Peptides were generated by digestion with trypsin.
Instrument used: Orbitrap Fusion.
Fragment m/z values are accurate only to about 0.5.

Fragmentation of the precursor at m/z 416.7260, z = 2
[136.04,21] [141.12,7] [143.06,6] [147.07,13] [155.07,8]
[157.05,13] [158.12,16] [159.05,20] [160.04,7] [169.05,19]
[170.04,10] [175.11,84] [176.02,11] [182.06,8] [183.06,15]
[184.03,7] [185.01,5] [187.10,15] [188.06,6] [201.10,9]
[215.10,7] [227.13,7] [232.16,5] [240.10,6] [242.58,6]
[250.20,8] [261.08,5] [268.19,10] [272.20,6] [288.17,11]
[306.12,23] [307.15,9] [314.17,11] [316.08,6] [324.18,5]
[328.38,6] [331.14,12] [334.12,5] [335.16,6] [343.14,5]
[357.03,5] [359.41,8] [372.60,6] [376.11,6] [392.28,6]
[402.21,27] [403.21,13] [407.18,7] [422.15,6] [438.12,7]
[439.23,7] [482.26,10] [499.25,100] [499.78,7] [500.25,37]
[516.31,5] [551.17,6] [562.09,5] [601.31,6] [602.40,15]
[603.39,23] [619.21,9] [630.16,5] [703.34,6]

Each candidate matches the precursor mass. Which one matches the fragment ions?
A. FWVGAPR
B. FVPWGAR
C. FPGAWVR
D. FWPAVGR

FWPAVGR, candidate D. b and y ions that find a matching peak: 7 for A, 2 for B, 2 for C and 9 for D.

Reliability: almost certain, 99%
Annotated peaks:
  175.11 y1
  232.16 y2
  331.14 y3
  402.21 y4
  499.25 y5
  334.12 b2
  601.31 b5
  157.05 y1-H2O
  158.12 y1-NH3
  215.10 y2-NH3
  314.17 y3-NH3
  482.26 y5-NH3
  316.08 b2-H2O
  306.12 a2
  159.05 imm(W)